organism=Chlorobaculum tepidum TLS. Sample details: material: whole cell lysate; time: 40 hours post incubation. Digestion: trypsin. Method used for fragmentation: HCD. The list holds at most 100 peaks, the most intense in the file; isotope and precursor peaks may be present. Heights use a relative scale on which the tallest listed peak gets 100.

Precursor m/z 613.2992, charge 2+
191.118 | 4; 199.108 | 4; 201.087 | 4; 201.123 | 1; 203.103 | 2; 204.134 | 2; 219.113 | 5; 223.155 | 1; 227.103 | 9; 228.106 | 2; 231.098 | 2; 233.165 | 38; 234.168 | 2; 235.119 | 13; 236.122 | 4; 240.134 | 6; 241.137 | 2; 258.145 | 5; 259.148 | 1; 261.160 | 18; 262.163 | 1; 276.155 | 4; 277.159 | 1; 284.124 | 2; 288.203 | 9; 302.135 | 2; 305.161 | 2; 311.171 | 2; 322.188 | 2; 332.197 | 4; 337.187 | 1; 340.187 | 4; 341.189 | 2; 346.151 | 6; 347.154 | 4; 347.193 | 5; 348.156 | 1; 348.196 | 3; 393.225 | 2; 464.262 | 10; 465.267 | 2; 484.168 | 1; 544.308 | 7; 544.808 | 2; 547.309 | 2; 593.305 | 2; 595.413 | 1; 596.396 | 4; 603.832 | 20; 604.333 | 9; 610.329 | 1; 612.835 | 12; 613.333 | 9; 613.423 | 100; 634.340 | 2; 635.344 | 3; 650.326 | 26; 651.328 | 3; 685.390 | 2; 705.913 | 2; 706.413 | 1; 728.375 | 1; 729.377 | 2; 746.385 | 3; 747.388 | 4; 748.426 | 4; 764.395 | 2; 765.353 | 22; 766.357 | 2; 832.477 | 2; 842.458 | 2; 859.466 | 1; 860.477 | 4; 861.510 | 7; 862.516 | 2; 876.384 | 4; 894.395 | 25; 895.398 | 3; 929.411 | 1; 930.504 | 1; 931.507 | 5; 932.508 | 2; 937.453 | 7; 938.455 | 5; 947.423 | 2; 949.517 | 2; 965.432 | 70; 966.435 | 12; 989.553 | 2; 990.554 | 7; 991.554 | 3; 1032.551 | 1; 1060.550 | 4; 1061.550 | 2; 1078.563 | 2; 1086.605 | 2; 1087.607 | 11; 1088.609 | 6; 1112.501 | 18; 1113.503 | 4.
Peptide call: IFAEDGEAAFR, probability 0.90
PTMs: none
Molecular formula: C55H80N14O18
Error: +5.2 ppm
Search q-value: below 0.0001
Protein: Shikimate kinase (aroK, Q8KCL0)
Position in protein: 50-60
Organism: Chlorobaculum tepidum
Residues whose order the peaks leave open: F10-R11
Marked peaks:
mz,ion
191.118,int(FA-CO)
201.087,int(AE)
219.113,int(FA)
233.165,a2
234.168,a2 iso1
261.160,b2
262.163,b2 iso1
305.161,y2-NH3
322.188,y2
332.197,b3
348.156,int(FAE)
393.225,y3
464.262,y4
465.267,y4 iso1
593.305,y5
650.326,y6
651.328,y6 iso1
765.353,y7
766.357,y7 iso1
876.384,y8-H2O
894.395,y8
895.398,y8 iso1
947.423,y9-H2O
965.432,y9
966.435,y9 iso1
1112.501,y10
1113.503,y10 iso1
Further peaks fit a co-eluting peptide: HPEILSSIAEK [z=2] - b2 235.119, y2 276.155, y3 347.193, y5 547.309, y6 634.340, b7 764.395, y9 989.553, y10 1086.605